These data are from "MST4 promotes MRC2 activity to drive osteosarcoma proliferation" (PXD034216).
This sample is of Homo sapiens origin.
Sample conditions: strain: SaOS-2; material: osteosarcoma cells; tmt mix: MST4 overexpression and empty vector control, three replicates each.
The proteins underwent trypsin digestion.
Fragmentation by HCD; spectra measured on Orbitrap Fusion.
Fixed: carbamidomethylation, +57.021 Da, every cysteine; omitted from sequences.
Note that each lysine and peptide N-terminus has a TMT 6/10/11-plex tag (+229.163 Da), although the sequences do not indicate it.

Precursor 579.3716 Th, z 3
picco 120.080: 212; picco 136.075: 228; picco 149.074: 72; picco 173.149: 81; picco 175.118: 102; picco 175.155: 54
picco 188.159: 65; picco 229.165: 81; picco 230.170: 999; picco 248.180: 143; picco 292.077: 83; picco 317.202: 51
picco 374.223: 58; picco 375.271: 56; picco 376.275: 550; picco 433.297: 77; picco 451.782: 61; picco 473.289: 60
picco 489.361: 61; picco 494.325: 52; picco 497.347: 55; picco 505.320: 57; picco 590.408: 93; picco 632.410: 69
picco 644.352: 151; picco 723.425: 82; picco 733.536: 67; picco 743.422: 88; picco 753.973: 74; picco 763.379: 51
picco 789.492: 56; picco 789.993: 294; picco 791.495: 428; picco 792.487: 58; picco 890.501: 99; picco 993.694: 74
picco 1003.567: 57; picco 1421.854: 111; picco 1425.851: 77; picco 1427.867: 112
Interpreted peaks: 120.080 is imm(F); 230.170 is tag ion; 376.275 is y1; 489.361 is y2; 497.347 is y4++; 743.422 is b4; 890.501 is b5; 993.694 is y4
Best hit: RVEEFKLK
Estimated confidence: probable
Modified residues: only the fixed ones
Chemical formula: C72[13C]12H141N16[15N]3O19
Theoretical neutral mass: 1735.0965 Da
Error: -2.0 ppm
Share of listed intensity explained: 40%
Backbone bonds with an ion: 4 of 7
Measured neutral mass: 1735.093 Da